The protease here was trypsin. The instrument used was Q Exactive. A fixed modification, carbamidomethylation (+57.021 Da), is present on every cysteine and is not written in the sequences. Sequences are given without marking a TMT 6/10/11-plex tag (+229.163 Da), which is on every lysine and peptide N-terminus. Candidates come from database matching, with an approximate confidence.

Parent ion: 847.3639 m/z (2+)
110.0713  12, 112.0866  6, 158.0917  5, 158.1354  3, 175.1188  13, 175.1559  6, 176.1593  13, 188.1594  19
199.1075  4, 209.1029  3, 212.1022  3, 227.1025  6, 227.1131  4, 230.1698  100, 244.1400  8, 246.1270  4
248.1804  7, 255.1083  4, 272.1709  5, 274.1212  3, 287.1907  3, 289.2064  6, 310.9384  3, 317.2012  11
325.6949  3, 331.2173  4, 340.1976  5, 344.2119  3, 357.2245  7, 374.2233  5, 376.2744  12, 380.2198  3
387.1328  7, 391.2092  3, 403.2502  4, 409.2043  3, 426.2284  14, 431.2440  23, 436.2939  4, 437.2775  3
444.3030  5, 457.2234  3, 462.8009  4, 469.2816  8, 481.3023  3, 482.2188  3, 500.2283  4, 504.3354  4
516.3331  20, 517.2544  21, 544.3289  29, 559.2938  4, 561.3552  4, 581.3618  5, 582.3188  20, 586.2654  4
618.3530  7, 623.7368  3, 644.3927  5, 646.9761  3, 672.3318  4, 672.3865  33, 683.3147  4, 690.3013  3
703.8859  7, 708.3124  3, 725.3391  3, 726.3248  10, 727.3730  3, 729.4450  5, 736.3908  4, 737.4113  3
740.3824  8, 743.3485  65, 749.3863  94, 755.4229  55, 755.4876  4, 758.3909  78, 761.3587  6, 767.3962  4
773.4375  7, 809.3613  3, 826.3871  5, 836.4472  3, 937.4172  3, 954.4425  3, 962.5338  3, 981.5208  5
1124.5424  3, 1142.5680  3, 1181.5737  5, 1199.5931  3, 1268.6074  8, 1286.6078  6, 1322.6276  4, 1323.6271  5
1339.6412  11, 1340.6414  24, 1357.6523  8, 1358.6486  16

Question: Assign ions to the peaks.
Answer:
175.1188  y1
317.2012  b1
374.2233  b2
431.2440  b3
544.3289  b4
672.3865  b5
158.0917  y1-17
244.1400  y2-98
357.2245  y3-98
517.2544  y4-98
743.3485  y6-98
623.7368  y9-17^2
755.4229  b6-98
981.5208  b8-98
289.2064  a1
403.2502  a3
516.3331  a4
644.3927  a5
387.1328  PEC internal
112.0866  immonium R-17
230.1698  tag ion

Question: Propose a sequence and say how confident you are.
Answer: SGGLQT[+79.9663]PECLS[+79.9663]R
Match confidence: confident, 99%

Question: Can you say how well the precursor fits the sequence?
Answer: m/z (calc) = 847.3646; error = -0.8 ppm.

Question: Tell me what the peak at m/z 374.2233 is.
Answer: Assignment for m/z 374.2233: b2, i.e. the first 2 residues (SG), charge 1+.

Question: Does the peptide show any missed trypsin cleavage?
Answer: None were missed.